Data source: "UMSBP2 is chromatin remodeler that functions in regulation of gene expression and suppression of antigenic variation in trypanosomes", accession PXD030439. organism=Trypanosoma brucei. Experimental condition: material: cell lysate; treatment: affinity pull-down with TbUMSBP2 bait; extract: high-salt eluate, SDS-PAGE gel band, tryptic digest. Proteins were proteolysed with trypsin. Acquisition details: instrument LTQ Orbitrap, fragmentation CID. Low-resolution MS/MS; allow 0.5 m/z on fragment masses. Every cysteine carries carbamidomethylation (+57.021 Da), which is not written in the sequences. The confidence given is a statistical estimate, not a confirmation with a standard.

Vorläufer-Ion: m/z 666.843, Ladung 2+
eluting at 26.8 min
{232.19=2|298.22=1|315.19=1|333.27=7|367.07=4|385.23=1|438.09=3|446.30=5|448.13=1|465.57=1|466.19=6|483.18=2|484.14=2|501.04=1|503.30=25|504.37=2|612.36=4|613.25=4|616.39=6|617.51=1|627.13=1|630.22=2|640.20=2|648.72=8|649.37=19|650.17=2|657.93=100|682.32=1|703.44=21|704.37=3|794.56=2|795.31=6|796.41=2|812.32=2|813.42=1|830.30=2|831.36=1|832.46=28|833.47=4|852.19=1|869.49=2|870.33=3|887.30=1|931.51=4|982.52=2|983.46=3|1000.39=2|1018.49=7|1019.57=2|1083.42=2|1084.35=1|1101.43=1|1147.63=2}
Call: QGESVESLGLTGR, probability 99%
Mods: none
Formula: C54H93N17O22
Theoretical neutral mass: 1331.6681 Da
Explained intensity: 78%
Backbone bonds with an ion: 10 of 12
Taxon: Trypanosoma brucei
Measured neutral mass: 1331.671 Da
Assignments: 232.19 is y2 | 333.27 is y3 | 446.30 is y4 | 466.19 is y9(2+) | 483.18 is b5-H2O | 503.30 is y5 | 504.37 is y5 M+1 | 612.36 is b6-H2O | 613.25 is b6-NH3 | 616.39 is y6 | 617.51 is y6 M+1 | 657.93 is p-H2O(2+) | 703.44 is y7 | 704.37 is y7 M+1 | 812.32 is b8-H2O | 830.30 is b8 | 831.36 is b8 M+1 | 832.46 is y8 | 833.47 is y8 M+1 | 869.49 is b9-H2O | 870.33 is b9-NH3 | 931.51 is y9 | 983.46 is b10-NH3 | 1000.39 is b10 | 1018.49 is y10 | 1019.57 is y10 M+1 | 1147.63 is y11